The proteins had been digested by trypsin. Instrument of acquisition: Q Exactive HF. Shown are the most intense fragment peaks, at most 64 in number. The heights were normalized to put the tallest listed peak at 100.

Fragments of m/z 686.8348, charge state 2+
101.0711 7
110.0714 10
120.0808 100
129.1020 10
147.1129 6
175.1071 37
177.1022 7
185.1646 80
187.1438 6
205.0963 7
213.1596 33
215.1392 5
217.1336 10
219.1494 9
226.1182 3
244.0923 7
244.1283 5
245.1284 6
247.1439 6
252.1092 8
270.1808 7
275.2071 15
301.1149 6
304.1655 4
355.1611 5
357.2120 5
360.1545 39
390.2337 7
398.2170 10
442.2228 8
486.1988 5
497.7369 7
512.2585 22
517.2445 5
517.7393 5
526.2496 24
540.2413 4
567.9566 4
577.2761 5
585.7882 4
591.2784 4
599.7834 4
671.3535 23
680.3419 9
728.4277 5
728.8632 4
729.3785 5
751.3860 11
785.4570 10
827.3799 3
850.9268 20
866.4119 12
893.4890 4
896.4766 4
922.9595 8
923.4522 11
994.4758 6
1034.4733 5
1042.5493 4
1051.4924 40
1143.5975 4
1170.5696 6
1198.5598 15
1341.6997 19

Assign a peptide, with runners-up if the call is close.
FLHNPAADQGFVG
Probability correct: 0.99
Could also be: none

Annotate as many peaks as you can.
- 175.1071: y(2)
- 398.2170: b(3)
- 512.2585: b(4)
- 751.3860: b(7)
- 866.4119: b(8)
- 994.4758: b(9)
- 497.7369: b(9)^2
- 1051.4924: b(10)
- 526.2496: b(10)^2
- 1198.5598: b(11)
- 599.7834: b(11)^2
- 304.1655: y(3)-H2O
- 1034.4733: b(10)-NH3
- 517.2445: b(10)-H2O^2
- 517.7393: b(10)-NH3^2
- 1170.5696: a(11)
- 177.1022: internal GF-CO
- 205.0963: internal GF
- 219.1494: internal FV-CO
- 244.0923: internal DQ
- 247.1439: internal FV
- 252.1092: internal HN
- 301.1149: internal DQG
- 355.1611: internal PAAD
- 540.2413: internal PAADQG
- 101.0711: imm. Q
- 110.0714: imm. H
- 120.0808: imm. F

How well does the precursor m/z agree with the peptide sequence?
We calculate m/z 686.8359, so the error is -1.5 ppm.

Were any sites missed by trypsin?
No missed cleavages.

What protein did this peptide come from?
Methanethiol oxidase (SELENBP1, Q2KJ32), residues 255 to 267.